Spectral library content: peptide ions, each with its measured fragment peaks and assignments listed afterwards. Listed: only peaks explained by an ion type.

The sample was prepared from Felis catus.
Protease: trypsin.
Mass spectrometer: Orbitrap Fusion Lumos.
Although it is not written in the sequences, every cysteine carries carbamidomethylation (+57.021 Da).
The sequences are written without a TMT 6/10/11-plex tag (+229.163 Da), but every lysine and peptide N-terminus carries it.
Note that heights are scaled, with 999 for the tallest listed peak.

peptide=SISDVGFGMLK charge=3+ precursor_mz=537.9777
104.052 115 M immonium
120.080 694 F immonium
177.101 76 internal-GF-CO
205.096 56 internal-GF
230.169 185 intact tag
262.118 61 internal-GFG
317.201 59 b1
376.275 923 y1
430.285 104 b2
489.358 786 y2
517.317 39 b3
531.972 41 precursor-H2O 3+
603.369 34 y3-NH3
620.398 235 y3
632.343 859 b4
677.420 558 y4
731.412 213 b5
770.422 71 b6-H2O
788.432 999 b6
824.489 59 y5
881.508 72 y6
907.505 59 a7
935.500 105 b7
964.526 31 a8
992.521 405 b8
1123.566 57 b9
Certainty: 0.99

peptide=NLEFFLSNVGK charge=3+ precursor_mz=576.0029
120.080 517 F immonium
183.112 11 internal-LS-H2O
186.123 36 internal-NV-CO
201.122 19 internal-LS
202.081 68 internal-SN
214.118 19 internal-NV
230.169 123 intact tag
233.164 23 internal-FL-CO
261.159 11 internal-FL
267.148 20 internal-FF-CO
295.143 15 internal-FF
301.150 13 internal-SNV
344.212 47 b1
358.710 11 y5-NH3 2+
376.275 227 y1
429.301 20 a2
433.296 999 y2
457.296 91 b2
532.364 217 y3
558.342 30 a3
586.338 466 b3
629.381 64 y4-NH3
646.406 138 y4
705.410 78 a4
716.412 157 y5-NH3
733.408 785 b4
829.496 47 y6-NH3
846.521 25 y6
852.478 115 a5
862.461 16 b5-H2O
880.473 662 b5
965.566 15 a6
993.557 109 b6
1062.578 87 b7-H2O
1080.589 49 b7
1176.620 19 b8-H2O
1194.630 42 b8
Certainty: 0.99

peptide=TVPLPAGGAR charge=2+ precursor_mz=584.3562
112.086 16 R-NH3 immonium
158.092 49 y1-NH3
175.118 153 y1
226.118 20 internal-PAG
229.129 33 y2-NH3
230.169 216 intact tag
283.140 51 internal-PAGG
286.150 27 y3-NH3
303.222 113 a1
331.217 466 b1
343.171 61 y4-NH3
354.176 42 internal-PAGGA
360.199 33 y4
402.290 146 a2
412.275 68 b2-H2O
430.285 497 b2
431.236 21 y5
511.261 141 y6-NH3
527.338 16 b3
528.288 147 y6
575.349 169 precursor-H2O 2+
612.426 83 a4
640.421 357 b4
641.370 34 y7
721.399 64 y8-NH3
738.423 999 y8
780.513 29 a6
808.510 59 b6
837.490 282 y9
865.535 23 b7
922.554 60 b8
Certainty: 0.99

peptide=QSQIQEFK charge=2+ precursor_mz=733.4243
101.071 103 Q immonium
120.080 53 F immonium
216.097 101 internal-SQ
230.170 999 intact tag
330.233 240 a1
358.228 384 b1
376.275 366 y1
445.261 133 b2
523.344 424 y2
545.324 143 a3
573.319 518 b3
652.386 304 y3
686.402 271 b4
724.419 169 precursor-H2O 2+
724.912 490 precursor-NH3 2+
780.446 370 y4
814.460 181 b5
893.530 339 y5
943.503 382 b6
1021.582 122 y6
1062.575 84 a7
1090.568 137 b7
1108.611 497 y7
Certainty: 0.99